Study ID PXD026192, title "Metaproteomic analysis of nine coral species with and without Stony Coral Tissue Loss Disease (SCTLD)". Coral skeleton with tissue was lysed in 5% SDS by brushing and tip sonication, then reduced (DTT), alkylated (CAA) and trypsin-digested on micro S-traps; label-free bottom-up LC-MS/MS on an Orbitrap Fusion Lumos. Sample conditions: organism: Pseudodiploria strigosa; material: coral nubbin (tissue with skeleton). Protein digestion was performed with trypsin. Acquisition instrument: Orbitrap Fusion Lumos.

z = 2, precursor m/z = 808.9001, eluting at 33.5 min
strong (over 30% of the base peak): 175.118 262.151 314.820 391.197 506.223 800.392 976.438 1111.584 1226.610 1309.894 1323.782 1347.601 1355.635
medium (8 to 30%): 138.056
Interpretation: IRELENQLDDESR
Chance of being right: 99%
Calculated monoisotopic mass: 1615.7802 Da
Intensity explained: 84%
Residues whose order the peaks leave open: I1-R2, E3-E5, N6-D9
Explained peaks: 262.151 is y2; 1226.610 is b10; 1111.584 is b9; 175.118 is y1; 391.197 is y3; 1355.635 is b11; 800.392 is prec-NH3++; 506.223 is y4; 1347.601 is y11; 976.438 is y8